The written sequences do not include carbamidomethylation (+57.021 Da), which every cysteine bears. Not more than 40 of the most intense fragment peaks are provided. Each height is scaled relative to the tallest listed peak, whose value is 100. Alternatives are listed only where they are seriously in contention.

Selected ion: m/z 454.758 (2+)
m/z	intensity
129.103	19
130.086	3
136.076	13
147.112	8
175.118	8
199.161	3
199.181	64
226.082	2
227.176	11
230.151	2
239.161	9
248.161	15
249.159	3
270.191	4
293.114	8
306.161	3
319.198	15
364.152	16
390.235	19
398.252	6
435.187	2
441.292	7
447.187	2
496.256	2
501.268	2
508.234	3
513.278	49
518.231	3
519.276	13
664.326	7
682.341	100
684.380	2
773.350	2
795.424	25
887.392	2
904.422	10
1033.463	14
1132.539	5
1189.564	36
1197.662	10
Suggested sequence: IIYEAATK, probability 0.99
Modified residues: none; Formula: C42H69N9O13; Calculated mass: 907.5015 Da; Bonds covered: 7 of 7; Source protein: Aldehyde dehydrogenase, dimeric NADP-preferring isoform X1 (LOC113503383, A0A7E5WL91); Residues: 256-263; Organism: Trichoplusia ni
Ions assigned:
y(1)	147.112
y(2)	248.161
y(3)	319.198
y(6)	682.341
y(7)	795.424
b(2)	227.176
b(3)	390.235
b(4)	519.276
y(1)-H2O	129.103
y(1)-NH3	130.086
y(2)-H2O	230.151
y(6)-H2O	664.326
b(4)-H2O	501.268
a(2)	199.181
int(YE)	293.114
int(YEA)	364.152
int(YEAA)	435.187
immonium Y	136.076

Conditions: Organisms in this study: Spodoptera frugiperda and Trichoplusia ni. Digested with trypsin. Processing: isotope clusters collapsed and converted to charge 1; other peaks left as measured.